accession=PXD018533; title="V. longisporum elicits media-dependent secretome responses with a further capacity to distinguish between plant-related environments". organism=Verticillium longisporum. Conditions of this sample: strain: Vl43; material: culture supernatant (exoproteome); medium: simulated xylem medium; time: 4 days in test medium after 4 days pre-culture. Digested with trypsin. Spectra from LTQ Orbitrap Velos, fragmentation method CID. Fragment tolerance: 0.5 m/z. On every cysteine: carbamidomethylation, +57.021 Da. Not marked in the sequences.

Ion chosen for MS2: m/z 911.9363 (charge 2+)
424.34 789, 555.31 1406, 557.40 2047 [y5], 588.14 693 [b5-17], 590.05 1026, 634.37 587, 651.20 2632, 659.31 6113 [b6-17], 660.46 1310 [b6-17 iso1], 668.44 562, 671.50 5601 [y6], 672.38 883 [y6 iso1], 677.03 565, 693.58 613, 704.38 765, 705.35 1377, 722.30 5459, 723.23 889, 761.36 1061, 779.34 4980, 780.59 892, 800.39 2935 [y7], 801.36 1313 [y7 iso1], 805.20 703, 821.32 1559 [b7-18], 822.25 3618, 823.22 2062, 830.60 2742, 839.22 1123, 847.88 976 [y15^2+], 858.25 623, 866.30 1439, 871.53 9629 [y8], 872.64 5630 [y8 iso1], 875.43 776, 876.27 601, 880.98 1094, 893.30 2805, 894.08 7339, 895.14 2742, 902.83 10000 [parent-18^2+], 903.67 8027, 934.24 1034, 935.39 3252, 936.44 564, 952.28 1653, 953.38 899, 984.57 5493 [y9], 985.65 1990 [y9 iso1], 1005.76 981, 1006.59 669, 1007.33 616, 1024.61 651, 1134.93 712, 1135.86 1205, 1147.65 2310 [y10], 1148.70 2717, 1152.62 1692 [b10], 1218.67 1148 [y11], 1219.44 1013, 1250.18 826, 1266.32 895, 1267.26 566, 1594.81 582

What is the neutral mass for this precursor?
1821.858 Da. Working: subtract the proton mass 1.00728 from the m/z, then multiply by 2.

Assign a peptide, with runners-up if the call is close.
QTSCQAYIAENPEALK
Chance of being right: 99%

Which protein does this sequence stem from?
Pre-mRNA-splicing factor ATP-dependent RNA helicase prp22 like protein (HYQ45_018965, A0A8I3AKL3), residues 1112 to 1127; it is shared, with other genes numbering 5.

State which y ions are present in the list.
y5, y6, y7, y8, y9, y10, y11 and y15.

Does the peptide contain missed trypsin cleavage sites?
No.

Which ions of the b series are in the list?
b10.